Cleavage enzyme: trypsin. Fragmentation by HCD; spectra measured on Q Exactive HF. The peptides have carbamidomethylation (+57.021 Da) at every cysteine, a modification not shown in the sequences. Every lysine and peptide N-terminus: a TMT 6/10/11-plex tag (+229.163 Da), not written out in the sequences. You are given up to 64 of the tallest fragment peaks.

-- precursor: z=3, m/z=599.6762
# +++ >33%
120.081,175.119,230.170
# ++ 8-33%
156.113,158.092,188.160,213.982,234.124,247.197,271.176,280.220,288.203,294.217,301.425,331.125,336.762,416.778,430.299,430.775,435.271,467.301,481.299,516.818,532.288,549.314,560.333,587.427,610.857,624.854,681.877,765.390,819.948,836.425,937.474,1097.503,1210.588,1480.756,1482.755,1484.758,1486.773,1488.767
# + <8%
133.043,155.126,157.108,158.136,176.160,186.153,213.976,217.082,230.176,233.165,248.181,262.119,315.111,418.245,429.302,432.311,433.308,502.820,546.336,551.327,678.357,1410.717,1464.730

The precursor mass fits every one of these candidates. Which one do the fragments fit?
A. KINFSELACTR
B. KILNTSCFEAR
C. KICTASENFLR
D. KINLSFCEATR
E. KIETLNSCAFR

Final answer: C, KICTASENFLR. The counts of b and y ions that match are 5 for A, 5 for B, 18 for C, 5 for D and 5 for E.

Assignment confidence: 0.99
Annotation: {"120.081": "immonium F", "133.043": "immonium C(cam)", "157.108": "y1-H2O+", "158.092": "y1-NH3+", "175.119": "y1+", "217.082": "internal SE", "230.170": "intact tag", "234.124": "internal NF-CO", "262.119": "internal NF", "271.176": "y2-NH3+", "288.203": "y2+", "294.217": "b1++", "331.125": "internal SEN", "418.245": "y3-NH3+", "430.775": "b3++", "435.271": "y3+", "481.299": "b4++", "516.818": "b5++", "532.288": "y4-NH3+", "549.314": "y4+", "551.327": "b6-H2O++", "560.333": "b6++", "587.427": "b1+", "624.854": "b7++", "678.357": "y5+", "681.877": "b8++", "765.390": "y6+", "836.425": "y7+", "937.474": "y8+", "1097.503": "y9+", "1210.588": "y10+"}